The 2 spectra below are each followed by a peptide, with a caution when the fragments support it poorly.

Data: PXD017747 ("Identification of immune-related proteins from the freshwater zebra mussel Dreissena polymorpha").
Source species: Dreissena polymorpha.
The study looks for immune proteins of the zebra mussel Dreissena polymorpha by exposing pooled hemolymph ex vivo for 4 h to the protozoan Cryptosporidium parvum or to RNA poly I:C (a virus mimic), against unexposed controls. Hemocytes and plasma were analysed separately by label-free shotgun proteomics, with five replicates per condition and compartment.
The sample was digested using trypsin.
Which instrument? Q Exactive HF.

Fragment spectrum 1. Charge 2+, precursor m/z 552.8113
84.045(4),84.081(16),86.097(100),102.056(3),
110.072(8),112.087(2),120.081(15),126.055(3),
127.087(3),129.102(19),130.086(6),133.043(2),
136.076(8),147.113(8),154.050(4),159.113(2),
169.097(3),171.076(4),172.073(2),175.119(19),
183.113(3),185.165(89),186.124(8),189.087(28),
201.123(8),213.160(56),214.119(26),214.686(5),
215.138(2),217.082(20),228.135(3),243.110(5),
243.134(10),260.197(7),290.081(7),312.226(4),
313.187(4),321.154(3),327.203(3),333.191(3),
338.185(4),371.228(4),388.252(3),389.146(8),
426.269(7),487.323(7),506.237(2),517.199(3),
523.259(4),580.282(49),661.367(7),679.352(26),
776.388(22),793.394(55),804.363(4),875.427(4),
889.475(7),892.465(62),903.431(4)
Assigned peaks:
y1 175.119
y2 338.185
y4 523.259
y5 580.282
y6 679.352
y7 793.394
y8 892.465
b2 213.160
b3 312.226
b4 426.269
y2-NH3 321.154
y4-NH3 506.237
y8-NH3 875.427
a2 185.165
internal GN 172.073
internal VN-CO 186.124
internal VN 214.119
internal GNA 243.110
internal VNV 313.187
internal IVN 327.203
immonium L/I 86.097
immonium R-NH3 112.087
immonium Y 136.076
Best candidate: VIVNVGNAYR (confidence 0.75); alternatively other (confidence 0.25)
Measured neutral mass: 1103.608 Da

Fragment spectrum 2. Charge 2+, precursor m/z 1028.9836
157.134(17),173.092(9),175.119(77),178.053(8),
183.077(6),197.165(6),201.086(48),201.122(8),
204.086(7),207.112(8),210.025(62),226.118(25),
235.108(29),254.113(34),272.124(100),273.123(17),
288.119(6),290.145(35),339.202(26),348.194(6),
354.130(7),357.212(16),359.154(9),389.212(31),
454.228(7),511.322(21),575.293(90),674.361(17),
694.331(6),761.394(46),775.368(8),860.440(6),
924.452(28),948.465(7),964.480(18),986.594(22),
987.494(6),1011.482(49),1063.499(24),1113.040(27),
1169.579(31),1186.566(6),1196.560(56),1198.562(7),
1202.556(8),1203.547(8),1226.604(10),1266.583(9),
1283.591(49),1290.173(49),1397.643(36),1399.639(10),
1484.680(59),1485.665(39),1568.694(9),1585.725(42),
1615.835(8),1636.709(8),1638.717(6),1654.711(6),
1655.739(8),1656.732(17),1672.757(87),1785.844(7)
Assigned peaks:
y1 175.119
y2 290.145
y3 389.212
y4 575.293
y5 674.361
y6 761.394
y7 924.452
y8 1011.482
y10 1196.560
y11 1283.591
y12 1397.643
y13 1484.680
y14 1585.725
y15 1672.757
y16 1785.844
b2 201.086
b3 272.124
y2-NH3 273.123
y11-NH3 1266.583
y14-NH3 1568.694
y15-NH3 1655.739
b2-H2O 183.077
b3-H2O 254.113
b5-H2O 454.228
a2 173.092
internal IS 201.122
Best candidate: EAAISTSNSGQSYSVWVDR (confidence 0.75); alternatively other (confidence 0.25)
Measured neutral mass: 2055.953 Da